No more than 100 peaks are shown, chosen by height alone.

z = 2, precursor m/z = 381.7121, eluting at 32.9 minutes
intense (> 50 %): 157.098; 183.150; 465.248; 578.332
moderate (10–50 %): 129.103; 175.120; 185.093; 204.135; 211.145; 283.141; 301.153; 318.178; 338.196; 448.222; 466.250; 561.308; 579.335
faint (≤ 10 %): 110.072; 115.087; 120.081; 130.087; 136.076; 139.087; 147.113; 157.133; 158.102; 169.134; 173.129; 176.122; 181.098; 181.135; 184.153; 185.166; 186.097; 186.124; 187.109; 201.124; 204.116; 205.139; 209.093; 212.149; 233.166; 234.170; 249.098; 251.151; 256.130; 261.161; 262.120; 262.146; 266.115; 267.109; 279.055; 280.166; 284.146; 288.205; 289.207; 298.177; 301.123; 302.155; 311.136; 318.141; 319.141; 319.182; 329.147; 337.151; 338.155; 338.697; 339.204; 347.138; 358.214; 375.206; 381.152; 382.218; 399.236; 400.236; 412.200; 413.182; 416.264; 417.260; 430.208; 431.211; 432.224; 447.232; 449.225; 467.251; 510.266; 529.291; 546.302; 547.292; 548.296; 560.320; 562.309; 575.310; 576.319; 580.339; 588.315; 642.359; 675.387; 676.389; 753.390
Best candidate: SPIFNGK
Confidence: 99%
Monoisotopic mass: 761.4072 Da
Precursor mass error: +3.2 ppm
Explained intensity: 82%
Bond coverage: 6 of 6
Protein: Medium-chain acyl-CoA ligase ACSF2, mitochondrial (ACSF2, Q96CM8)
Neutral mass: 761.410 Da
Order not fixed by the main ion series: none
Matched peaks:
120.081 imm(F)
129.103 y1-18
130.087 y1-17
147.113 y1
157.098 a2
158.102 a2 13C
183.150 internal-PI-28
184.153 internal-PI-28 13C
185.093 b2
186.097 b2 13C
186.124 y2-18
187.109 y2-17
204.135 y2
205.139 y2 13C
211.145 internal-PI
212.149 internal-PI 13C
233.166 internal-IF-28
234.170 internal-IF-28 13C
261.161 internal-IF
262.120 internal-FN
280.166 b3-18
298.177 b3
301.153 y3-17
302.155 y3-17 13C
318.178 y3
319.141 internal-FNG
319.182 y3 13C
338.196 y6^2+
338.697 y6^2+ 13C
358.214 internal-PIF
375.206 internal-IFN
432.224 internal-IFNG
448.222 y4-17
449.225 y4-17 13C
465.248 y4
466.250 y4 13C
467.251 y4 13C2
561.308 y5-17
562.309 y5-17 13C
578.332 y5
579.335 y5 13C
580.339 y5 13C2
675.387 y6
676.389 y6 13C

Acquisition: The sample comes from Homo sapiens. Note that fragmentation was by HCD.